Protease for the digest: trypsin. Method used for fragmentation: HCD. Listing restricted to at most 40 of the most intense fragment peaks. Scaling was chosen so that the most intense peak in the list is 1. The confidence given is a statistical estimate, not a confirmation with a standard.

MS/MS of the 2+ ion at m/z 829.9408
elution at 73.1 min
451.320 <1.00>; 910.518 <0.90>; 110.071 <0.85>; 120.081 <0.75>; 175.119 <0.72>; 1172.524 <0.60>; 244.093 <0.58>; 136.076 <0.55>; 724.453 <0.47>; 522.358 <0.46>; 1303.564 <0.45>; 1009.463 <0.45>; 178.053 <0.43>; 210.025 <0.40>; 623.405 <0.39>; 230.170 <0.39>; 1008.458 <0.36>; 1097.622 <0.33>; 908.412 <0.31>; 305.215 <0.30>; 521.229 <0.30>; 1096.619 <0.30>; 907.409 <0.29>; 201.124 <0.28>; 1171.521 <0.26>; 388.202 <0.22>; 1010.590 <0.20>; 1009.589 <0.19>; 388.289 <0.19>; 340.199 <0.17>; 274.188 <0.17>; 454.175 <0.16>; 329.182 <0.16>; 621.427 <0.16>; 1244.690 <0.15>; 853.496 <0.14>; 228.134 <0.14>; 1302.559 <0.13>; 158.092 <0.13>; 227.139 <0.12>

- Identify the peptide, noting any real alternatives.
  GMGGLFSVGETTAK(tmtpro) (confident)

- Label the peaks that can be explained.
  451.32 = y1; 910.52 = y6; 120.08 = immonium F; 724.45 = y4; 522.36 = y2; 623.41 = y3; 1097.62 = y8+i; 305.22 = whole tag; 1096.62 = y8; 1010.59 = y7+i; 1009.59 = y7; 853.50 = y5; 228.13 = int. GGL

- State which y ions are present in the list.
  y1, y2, y3, y4, y5, y6, y7 and y8.

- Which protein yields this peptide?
  Mitochondrial inner membrane m-AAA protease component AFG3L2 (Afg3l2, Q8JZQ2, Mus musculus), residues 283 to 296.

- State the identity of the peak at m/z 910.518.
  Peak m/z 910.518 -> y6: the last 6 residues (GETTAK), charge 1+.